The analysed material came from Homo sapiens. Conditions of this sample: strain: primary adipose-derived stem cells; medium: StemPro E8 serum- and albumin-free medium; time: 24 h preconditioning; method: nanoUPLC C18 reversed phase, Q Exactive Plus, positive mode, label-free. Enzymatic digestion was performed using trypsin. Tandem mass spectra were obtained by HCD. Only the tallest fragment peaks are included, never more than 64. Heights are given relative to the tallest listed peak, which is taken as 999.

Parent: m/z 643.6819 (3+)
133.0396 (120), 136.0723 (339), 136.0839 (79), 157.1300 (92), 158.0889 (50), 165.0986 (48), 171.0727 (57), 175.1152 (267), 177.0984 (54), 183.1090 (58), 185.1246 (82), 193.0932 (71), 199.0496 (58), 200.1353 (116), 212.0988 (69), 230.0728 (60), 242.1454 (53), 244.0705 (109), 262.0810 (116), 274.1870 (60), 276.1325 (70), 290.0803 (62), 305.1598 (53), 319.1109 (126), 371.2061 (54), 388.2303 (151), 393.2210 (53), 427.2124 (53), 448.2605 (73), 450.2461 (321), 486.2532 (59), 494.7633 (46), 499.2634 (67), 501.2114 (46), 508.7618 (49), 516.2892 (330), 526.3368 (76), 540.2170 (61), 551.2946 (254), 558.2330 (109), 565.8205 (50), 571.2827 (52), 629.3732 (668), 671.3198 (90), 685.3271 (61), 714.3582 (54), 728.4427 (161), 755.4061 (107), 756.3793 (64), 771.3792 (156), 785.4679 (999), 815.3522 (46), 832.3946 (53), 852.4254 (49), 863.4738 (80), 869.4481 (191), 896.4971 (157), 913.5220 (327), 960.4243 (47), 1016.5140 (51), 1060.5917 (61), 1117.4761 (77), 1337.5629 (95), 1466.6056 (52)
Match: IAKGGVNDNFQGVLQNVR
Confidence in the match: very high
Not ruled out: nothing close
Elemental formula: C83H137N27O26
Calculated monoisotopic mass: 1928.0228 Da
Mass error: +0.6 ppm
Explained intensity: 46%
Backbone bonds with an ion: 10 of 17
Species: Homo sapiens
Measured neutral mass: 1928.024 Da
Peak annotations: y7+ at 785.4679, y5+ at 629.3732, y4+ at 516.2892, y8+ at 913.5220, b9+ at 869.4481, y6+ at 728.4427, y8-NH3+ at 896.4971, y3+ at 388.2303, b8+ at 755.4061, b6+ at 526.3368, internal FQ at 276.1325, y4-NH3+ at 499.2634, y9+ at 1060.5917, y2+ at 274.1870, y3-NH3+ at 371.2061, b10+ at 1016.5140, b9-NH3+ at 852.4254, b10++ at 508.7618